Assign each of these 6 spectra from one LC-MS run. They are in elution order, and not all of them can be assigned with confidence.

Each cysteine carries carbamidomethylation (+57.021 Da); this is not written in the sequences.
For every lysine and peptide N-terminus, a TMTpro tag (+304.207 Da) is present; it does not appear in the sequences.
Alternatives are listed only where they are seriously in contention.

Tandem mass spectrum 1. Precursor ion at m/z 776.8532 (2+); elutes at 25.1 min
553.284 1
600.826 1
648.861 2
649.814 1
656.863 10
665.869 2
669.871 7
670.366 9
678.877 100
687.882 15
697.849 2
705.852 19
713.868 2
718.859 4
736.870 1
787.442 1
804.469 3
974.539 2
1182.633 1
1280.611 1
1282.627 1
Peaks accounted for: 787.442 b3; 1280.611 b7-H3PO4
ID: YYRS(ph)TS(ph)RR - 0.45 or YYRS(ph)T(ph)SRR - 0.20 or YYRST(ph)S(ph)RR - 0.20
Localization is not certain.

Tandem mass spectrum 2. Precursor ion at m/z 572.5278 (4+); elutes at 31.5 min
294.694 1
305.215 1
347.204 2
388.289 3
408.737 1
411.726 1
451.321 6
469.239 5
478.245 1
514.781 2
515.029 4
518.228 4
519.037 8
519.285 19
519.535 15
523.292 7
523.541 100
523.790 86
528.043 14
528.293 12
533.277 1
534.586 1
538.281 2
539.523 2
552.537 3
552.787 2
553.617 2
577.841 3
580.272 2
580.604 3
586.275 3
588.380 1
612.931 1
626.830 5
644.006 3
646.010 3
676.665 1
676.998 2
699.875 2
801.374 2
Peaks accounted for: 451.321 y1; 588.380 y2; 294.694 y2(2+); 408.737 y4(2+); 626.830 y7(2+); 518.228 b5(2+); 612.931 b11(3+); 577.841 y7-H3PO4(2+); 699.875 y9-H3PO4(2+); 347.204 b3-H3PO4(2+); 411.726 b4-H3PO4(2+); 469.239 b5-H3PO4(2+); 801.374 b10-H3PO4(2+); 305.215 intact tag
ID: RYS(ph)EDS(ph)RINNHK - 0.90
Modifications: phosphorylation on S3 and phosphorylation on S6
Formula: C78[13C]14H151N25[15N]4O34P2

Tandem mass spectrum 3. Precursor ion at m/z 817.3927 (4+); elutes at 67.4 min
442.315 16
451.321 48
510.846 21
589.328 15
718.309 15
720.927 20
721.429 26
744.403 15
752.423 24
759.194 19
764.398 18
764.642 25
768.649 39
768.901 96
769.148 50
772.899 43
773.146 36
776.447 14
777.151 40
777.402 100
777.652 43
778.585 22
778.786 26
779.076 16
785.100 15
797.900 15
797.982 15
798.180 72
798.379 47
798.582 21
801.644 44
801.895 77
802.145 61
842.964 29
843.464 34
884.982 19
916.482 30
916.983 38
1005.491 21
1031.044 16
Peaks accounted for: 451.321 y1; 442.315 y2(2+); 510.846 y3(2+); 720.927 y6(2+); 842.964 y8(2+); 916.482 y9(2+); 776.447 y7-H2O(2+); 589.328 b3-H2O; 721.429 y6(2+) isotope; 843.464 y8(2+) isotope; 916.983 y9(2+) isotope
ID: TNSY(ph)NEDNLM(ox)DEYEQHKK - 0.60 or TNS(ph)YNEDNLM(ox)DEYEQHKK - 0.25
Localization is not certain.

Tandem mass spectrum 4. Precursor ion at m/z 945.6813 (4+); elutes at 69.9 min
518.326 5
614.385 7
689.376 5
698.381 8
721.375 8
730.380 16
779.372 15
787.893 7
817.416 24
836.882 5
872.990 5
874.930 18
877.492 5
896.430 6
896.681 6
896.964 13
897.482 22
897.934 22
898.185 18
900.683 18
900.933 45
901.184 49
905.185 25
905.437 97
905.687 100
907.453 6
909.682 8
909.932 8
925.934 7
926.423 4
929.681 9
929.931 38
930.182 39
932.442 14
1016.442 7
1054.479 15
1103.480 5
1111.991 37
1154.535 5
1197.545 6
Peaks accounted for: 614.385 y2; 779.372 y10(2+); 836.882 y11(2+); 518.326 b2; 817.416 b11(2+); 874.930 b12(2+); 932.442 b13(2+); 1054.479 b15(2+); 1111.991 b16(2+); 730.380 y10-H3PO4(2+); 787.893 y11-H3PO4(2+); 909.932 y13-H3PO4(2+); 1103.480 b16-NH3(2+); 929.681 precursor-CH4SO(4+); 929.931 precursor-CH4SO(4+) isotope; 930.182 precursor-CH4SO(4+) 2nd isotope
ID: NVPLYNERNNDDDEDDGISS(ph)TM(ox)RDYK - 0.40 or NVPLYNERNNDDDEDDGIS(ph)STM(ox)RDYK - 0.30 or NVPLYNERNNDDDEDDGISST(ph)M(ox)RDYK - 0.20
Localization is not certain.

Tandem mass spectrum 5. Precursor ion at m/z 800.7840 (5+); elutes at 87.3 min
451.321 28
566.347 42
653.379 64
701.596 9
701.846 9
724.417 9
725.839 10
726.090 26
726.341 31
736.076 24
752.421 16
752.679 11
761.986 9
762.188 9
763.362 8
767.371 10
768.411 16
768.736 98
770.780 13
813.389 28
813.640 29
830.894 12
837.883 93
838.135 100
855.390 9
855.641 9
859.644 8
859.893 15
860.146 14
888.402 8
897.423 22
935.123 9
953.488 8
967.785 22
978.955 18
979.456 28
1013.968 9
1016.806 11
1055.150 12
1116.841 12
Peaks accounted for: 451.321 y1; 566.347 y2; 653.379 y3; 724.417 y4; 953.488 y6; 897.423 b12(2+); 978.955 b13(2+); 1013.968 b14-NH3(2+); 979.456 b13(2+) isotope
ID: HLEDLERSNS(ph)DIYSES(ph)QKFDNASDK - 0.30 or HLEDLERSNS(ph)DIYS(ph)ESQKFDNASDK - 0.20 or HLEDLERS(ph)NSDIYSES(ph)QKFDNASDK - 0.20 or HLEDLERS(ph)NSDIYS(ph)ESQKFDNASDK - 0.15
Localization is not certain.

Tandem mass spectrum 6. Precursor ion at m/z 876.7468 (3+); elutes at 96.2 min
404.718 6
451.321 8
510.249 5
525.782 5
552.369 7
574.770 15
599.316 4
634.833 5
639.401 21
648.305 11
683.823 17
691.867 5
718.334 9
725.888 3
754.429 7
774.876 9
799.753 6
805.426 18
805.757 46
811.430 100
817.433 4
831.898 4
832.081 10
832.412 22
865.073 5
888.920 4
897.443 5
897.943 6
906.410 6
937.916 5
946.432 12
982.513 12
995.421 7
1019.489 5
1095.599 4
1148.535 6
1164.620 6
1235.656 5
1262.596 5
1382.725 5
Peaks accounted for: 451.321 y1; 552.369 y2; 639.401 y3; 754.429 y4; 982.513 y6; 1095.599 y7; 1262.596 y8; 906.410 b4; 1019.489 b5; 510.249 b5(2+); 1148.535 b6; 574.770 b6(2+); 648.305 b7(2+); 683.823 b8(2+); 937.916 b12(2+); 995.421 b13(2+); 1164.620 y8-H3PO4; 1235.656 y9-H3PO4; 1382.725 y10-H3PO4; 691.867 y10-H3PO4(2+); 404.718 b4-H3PO4(2+); 525.782 b6-H3PO4(2+); 599.316 b7-H3PO4(2+); 634.833 b8-H3PO4(2+); 718.334 b9-H3PO4(2+); 774.876 b10-H3PO4(2+); 831.898 b11-H3PO4(2+); 888.920 b12-H3PO4(2+); 946.432 b13-H3PO4(2+)
ID: RYS(ph)DIEFAS(ph)LNNDSTK - 0.98
Modifications: phosphorylation on S3 and phosphorylation on S9
Formula: C95[13C]14H174N24[15N]4O42P2

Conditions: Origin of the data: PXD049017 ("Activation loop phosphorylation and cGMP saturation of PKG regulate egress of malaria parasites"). Sample source (organism): Plasmodium falciparum 3D7. Conditions of this sample: strain: 3D7; material: schizonts; treatment: compound 2 for 2 h then washout for 15 min; extract: phosphopeptides (SMOAC TiO2 and Fe-NTA), high pH reversed-phase fraction; tmt mix: PKG-GFP control, pkg T695A and pkg T695E lines (rapamycin treated), 3 biological x 2 technical replicates; fraction: 4. The proteins had been digested by trypsin. Fragmentation was carried out by CID, with Orbitrap Eclipse as the instrument.